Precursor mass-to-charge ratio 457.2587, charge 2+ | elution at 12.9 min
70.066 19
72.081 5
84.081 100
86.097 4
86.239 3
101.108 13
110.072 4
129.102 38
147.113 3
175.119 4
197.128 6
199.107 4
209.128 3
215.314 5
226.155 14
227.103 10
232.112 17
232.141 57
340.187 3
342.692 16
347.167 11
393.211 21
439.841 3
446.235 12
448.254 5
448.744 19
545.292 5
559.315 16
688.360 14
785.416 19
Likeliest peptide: KPELVN(+0.98)GR
Certainty: confident
Alternatives: -
Modifications: deamidation on N6 | Theoretical neutral mass: 912.5029 Da | Explained intensity: 78% | Bonds covered: 7 of 7 | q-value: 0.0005 | Taxon: Homo sapiens | Measured neutral mass: 912.503 Da
Identified fragments: 175.119 (y1) | 232.141 (y2) | 347.167 (y3) | 446.235 (y4) | 559.315 (y5) | 688.360 (y6) | 785.416 (y7) | 393.211 (y7²⁺) | 226.155 (b2) | 209.128 (b2-NH3) | 101.108 (a1) | 448.254 (prec-H2O²⁺) | 448.744 (prec-NH3²⁺) | 199.107 (internal PE-CO) | 227.103 (internal PE) | 340.187 (internal PEL) | 70.066 (Imm-P) | 72.081 (Imm-V) | 84.081 (Imm-K-NH3) | 86.097 (Imm-L/I)

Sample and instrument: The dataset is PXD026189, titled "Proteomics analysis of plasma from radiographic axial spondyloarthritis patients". Biological source: Homo sapiens. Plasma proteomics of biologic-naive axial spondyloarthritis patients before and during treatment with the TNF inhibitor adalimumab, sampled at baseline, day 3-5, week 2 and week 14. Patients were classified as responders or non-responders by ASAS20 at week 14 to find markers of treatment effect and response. Sample conditions: material: depleted plasma; treatment: adalimumab; clinical group: axial spondyloarthritis, responder. Protein digestion was performed with trypsin. Instrument | Q Exactive HF.